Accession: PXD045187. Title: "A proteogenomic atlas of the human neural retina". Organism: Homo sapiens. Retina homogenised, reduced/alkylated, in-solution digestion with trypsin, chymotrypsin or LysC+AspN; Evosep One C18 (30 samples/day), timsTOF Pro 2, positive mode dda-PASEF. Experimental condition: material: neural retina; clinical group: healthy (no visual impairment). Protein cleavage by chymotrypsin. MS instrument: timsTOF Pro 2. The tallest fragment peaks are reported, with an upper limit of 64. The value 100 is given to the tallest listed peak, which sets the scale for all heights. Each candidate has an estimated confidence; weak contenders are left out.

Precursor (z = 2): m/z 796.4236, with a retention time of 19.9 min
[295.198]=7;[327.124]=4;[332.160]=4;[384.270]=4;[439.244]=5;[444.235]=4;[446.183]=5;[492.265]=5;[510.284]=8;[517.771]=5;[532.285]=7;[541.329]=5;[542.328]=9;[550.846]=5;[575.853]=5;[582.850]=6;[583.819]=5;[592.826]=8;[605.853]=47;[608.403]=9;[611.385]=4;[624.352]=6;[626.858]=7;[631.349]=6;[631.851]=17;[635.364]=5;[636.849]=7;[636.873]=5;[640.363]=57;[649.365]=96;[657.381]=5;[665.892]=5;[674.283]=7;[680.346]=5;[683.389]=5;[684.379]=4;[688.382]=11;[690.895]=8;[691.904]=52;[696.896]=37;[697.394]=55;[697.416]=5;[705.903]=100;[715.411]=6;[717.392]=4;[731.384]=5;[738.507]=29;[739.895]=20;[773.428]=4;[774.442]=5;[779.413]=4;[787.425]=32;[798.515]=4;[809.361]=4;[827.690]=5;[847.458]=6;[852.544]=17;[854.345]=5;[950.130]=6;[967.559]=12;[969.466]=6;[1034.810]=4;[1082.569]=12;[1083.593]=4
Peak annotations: 492.265: y4-H2O, 605.853: b11 2+, 608.403: b6-NH3, 640.363: b12-H2O 2+, 649.365: b12 2+, 696.896: b13-H2O 2+, 697.394: b13-NH3 2+, 705.903: b13 2+, 731.384: y13-NH3 2+, 738.507: b7, 739.895: y13 2+, 787.425: precursor-H2O 2+, 852.544: b8, 854.345: y7, 967.559: b9, 1082.569: b10
Candidates:
#1 IKGGRIINDDQSLY | 0.99
Modified residues: none
Formula: C69H114N20O23
Precursor mass error: -2.5 ppm
Explained intensity: 62%
Organism: Homo sapiens
Measured neutral mass: 1590.833 Da
Order not shown by the fragments: K2-I7